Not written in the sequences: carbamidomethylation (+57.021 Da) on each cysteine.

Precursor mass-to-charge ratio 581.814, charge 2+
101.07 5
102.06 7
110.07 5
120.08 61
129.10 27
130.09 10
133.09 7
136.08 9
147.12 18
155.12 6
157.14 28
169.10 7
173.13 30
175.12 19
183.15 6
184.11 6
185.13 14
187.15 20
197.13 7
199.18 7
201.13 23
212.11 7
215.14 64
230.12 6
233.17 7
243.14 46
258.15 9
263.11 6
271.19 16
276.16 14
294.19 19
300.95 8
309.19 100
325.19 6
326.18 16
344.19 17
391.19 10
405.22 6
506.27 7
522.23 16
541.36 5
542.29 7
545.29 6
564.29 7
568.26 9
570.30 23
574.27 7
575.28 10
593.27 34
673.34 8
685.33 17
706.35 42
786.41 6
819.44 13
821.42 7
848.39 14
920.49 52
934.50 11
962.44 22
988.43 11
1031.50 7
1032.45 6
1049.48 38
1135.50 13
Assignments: 147.12 (y1); 276.16 (y2); 391.19 (y3); 522.23 (y4); 593.27 (y5); 706.35 (y6); 819.44 (y7); 920.49 (y8); 243.14 (b2); 344.19 (b3); 129.10 (y1-H2O); 130.09 (y1-NH3); 258.15 (y2-H2O); 326.18 (b3-H2O); 215.14 (a2); 102.06 (immonium E)
ID: IETILAMDEK
Estimated confidence: near certain
Other possibilities: none
Modified residues: none | Formula: C50H87N11O18S | Theoretical neutral mass: 1161.5951 Da | Bonds covered: 8 of 9 | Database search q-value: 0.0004 | Protein's organism: Brochothrix thermosphacta | Neutral mass: 1161.613 Da
Probable co-eluting peptide: LSNYDFEFK (2+), giving 201.13 (b2); 294.19 (y2); 570.30 (y4); 685.33 (y5); 848.39 (y6); 962.44 (y7)

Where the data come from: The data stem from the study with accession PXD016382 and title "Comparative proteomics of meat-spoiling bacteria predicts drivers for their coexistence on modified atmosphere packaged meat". Recorded for this sample: material: bacterial cells; medium: meat simulation medium; time: exponential growth phase. Peptides were produced with trypsin as the protease. Acquisition details: instrument Q Exactive HF-X, fragmentation HCD.